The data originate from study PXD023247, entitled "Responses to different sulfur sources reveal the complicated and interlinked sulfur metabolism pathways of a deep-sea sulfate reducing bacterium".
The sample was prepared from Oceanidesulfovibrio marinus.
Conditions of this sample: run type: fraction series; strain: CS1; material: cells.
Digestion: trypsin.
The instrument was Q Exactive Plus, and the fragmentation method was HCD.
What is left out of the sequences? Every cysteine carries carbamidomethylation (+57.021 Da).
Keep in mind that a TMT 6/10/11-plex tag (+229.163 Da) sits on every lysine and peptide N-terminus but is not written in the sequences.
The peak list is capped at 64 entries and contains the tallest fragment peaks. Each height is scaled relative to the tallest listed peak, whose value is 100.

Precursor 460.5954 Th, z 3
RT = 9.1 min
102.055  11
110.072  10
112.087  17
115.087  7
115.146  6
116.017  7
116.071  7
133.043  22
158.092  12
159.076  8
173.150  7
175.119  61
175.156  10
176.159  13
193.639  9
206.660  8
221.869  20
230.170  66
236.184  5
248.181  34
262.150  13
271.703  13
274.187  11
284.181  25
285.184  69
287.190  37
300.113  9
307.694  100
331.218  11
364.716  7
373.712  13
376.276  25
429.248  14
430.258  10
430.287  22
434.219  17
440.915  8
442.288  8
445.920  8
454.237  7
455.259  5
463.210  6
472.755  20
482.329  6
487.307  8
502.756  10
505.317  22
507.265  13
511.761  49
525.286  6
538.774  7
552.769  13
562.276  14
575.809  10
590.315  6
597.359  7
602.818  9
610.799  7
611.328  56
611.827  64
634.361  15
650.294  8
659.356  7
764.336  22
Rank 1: TVCREEK - probable
Mods: only the fixed ones | Elemental formula: C52[13C]8H104N14[15N]2O18S | Monoisotopic mass: 1378.7644 Da | Precursor mass error: -0.0 ppm | Intensity explained: 22% | Bond coverage: 6 of 6 | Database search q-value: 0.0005 | Organism: Oceanidesulfovibrio marinus | Residues whose order the peaks leave open: none
Fragment ions:
102.055  11 (imm E)
110.072  10 (unassigned)
112.087  17 (imm R-NH3)
115.087  7 (unassigned)
115.146  6 (unassigned)
116.017  7 (unassigned)
116.071  7 (unassigned)
133.043  22 (imm C(cam))
158.092  12 (unassigned)
159.076  8 (unassigned)
173.150  7 (unassigned)
175.119  61 (unassigned)
175.156  10 (unassigned)
176.159  13 (unassigned)
193.639  9 (unassigned)
206.660  8 (unassigned)
221.869  20 (unassigned)
230.170  66 (intact tag)
236.184  5 (unassigned)
248.181  34 (unassigned)
262.150  13 (unassigned)
271.703  13 (unassigned)
274.187  11 (unassigned)
284.181  25 (unassigned)
285.184  69 (unassigned)
287.190  37 (unassigned)
300.113  9 (unassigned)
307.694  100 (unassigned)
331.218  11 (b1)
364.716  7 (unassigned)
373.712  13 (b4 2+)
376.276  25 (y1)
429.248  14 (unassigned)
430.258  10 (unassigned)
430.287  22 (b2)
434.219  17 (unassigned)
440.915  8 (unassigned)
442.288  8 (unassigned)
445.920  8 (unassigned)
454.237  7 (unassigned)
455.259  5 (unassigned)
463.210  6 (unassigned)
472.755  20 (unassigned)
482.329  6 (unassigned)
487.307  8 (y2-H2O)
502.756  10 (b6 2+)
505.317  22 (y2)
507.265  13 (unassigned)
511.761  49 (unassigned)
525.286  6 (y6 2+)
538.774  7 (unassigned)
552.769  13 (unassigned)
562.276  14 (unassigned)
575.809  10 (unassigned)
590.315  6 (b3)
597.359  7 (unassigned)
602.818  9 (unassigned)
610.799  7 (unassigned)
611.328  56 (unassigned)
611.827  64 (unassigned)
634.361  15 (y3)
650.294  8 (unassigned)
659.356  7 (unassigned)
764.336  22 (unassigned)